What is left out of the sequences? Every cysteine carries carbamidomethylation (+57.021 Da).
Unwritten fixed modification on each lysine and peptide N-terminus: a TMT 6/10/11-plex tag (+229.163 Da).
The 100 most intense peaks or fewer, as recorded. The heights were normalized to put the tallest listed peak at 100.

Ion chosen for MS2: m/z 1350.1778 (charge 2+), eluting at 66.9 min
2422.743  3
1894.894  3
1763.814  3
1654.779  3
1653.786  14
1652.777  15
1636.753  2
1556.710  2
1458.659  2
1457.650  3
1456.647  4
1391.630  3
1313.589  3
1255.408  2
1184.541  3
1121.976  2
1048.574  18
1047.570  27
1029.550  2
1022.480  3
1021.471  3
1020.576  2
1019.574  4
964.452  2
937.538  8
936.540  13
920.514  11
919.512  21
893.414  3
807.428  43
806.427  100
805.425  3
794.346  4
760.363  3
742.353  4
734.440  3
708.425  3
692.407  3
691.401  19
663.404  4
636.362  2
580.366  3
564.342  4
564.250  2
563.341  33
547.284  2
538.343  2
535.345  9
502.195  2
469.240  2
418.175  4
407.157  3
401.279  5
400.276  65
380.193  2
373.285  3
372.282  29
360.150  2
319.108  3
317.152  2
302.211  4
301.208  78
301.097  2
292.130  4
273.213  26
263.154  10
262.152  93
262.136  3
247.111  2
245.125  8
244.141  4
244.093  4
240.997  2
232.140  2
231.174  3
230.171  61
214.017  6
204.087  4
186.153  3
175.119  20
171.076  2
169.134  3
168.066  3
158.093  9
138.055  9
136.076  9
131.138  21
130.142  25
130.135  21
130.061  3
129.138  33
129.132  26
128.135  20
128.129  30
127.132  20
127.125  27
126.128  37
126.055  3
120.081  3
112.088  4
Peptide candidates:
  AVYQDLQPVGSGAYGAVCSAVDSR [almost certain]
Modifications: only the fixed ones
Molecular formula: C113[13C]4H184N31[15N]O39S
Calculated monoisotopic mass: 2698.3224 Da
Bond coverage: 16 of 23
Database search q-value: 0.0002
What each peak is:
  112.088 immonium R-NH3
  126.128 reporter
  127.125 reporter
  127.132 reporter
  128.129 reporter
  128.135 reporter
  129.132 reporter
  129.138 reporter
  130.135 reporter
  130.142 reporter
  131.138 reporter
  136.076 immonium Y
  158.093 y1-NH3
  175.119 y1
  230.171 tag ion
  231.174 tag ion iso1
  244.093 int(QD)
  244.141 y2-H2O
  245.125 y2-NH3
  262.152 y2
  263.154 y2 iso1
  273.213 a1
  292.130 int(YQ)
  301.097 int(CSA-H2O)
  301.208 b1
  302.211 b1 iso1
  319.108 int(CSA)
  360.150 y3-NH3
  372.282 a2
  373.285 a2 iso1
  400.276 b2
  401.279 b2 iso1
  407.157 int(YQD)
  418.175 int(AVCS)
  469.240 int(PVGSGA)
  535.345 a3
  547.284 y5
  563.341 b3
  564.342 b3 iso1
  663.404 a4
  691.401 b4
  692.407 b4 iso1
  794.346 y7
  806.427 b5
  807.428 b5 iso1
  893.414 y8
  919.512 b6
  920.514 b6 iso1
  964.452 y9
  1019.574 a7
  1020.576 a7 iso1
  1021.471 y10
  1022.480 y10 iso1
  1029.550 b7-H2O
  1047.570 b7
  1048.574 b7 iso1
  1184.541 y11
  1456.647 y15
  1457.650 y15 iso1
  1458.659 y15 iso2
  1652.777 y17
  1653.786 y17 iso1
  1654.779 y17 iso2
  1763.814 y18-NH3

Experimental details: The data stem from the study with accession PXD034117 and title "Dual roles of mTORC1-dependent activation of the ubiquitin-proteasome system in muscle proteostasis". Origin (species): Mus musculus. The sample: material: skeletal muscle. Protease used: trypsin. Instrument for these spectra: Q Exactive HF.